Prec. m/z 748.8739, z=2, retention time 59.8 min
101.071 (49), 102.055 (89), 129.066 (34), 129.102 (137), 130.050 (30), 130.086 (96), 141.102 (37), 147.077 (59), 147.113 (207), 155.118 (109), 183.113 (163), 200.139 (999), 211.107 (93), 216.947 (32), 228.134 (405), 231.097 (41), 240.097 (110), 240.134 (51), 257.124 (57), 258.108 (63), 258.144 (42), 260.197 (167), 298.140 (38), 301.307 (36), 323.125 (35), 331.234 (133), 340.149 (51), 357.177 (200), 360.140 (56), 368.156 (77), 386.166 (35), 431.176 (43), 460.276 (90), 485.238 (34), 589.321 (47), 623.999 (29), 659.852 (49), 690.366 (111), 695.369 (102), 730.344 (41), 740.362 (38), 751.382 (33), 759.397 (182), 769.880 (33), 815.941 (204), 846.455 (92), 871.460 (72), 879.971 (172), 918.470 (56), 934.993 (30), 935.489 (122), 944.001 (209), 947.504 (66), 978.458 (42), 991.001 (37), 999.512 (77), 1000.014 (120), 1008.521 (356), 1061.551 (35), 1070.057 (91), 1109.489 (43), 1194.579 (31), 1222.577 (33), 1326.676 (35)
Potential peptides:
  ETERFVSEMLQK (90%)
Modified residues: none
Theoretical neutral mass: 1495.7341 Da
Precursor error: -0.6 ppm
Matched intensity: 14%
Observed mass: 1495.733 Da
Explained peaks:
y1	147.113
b2	231.097
b3	360.140
b8	978.458
b9	1109.489
b10	1222.577
y1-H2O	129.102
y1-NH3	130.086
y2-NH3	258.144
a1	102.055
a10	1194.579
precursor-NH3++	740.362
imm Q	101.071

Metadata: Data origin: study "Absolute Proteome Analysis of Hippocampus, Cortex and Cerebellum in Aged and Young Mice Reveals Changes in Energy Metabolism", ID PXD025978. The sample analysed here came from Mus musculus. Sample conditions: strain: C57BL/10J; extract: SDS lysate, MED FASP LysC and trypsin digest. The peptides result from digestion with trypsin. How were the spectra acquired? On Q Exactive HF, using HCD.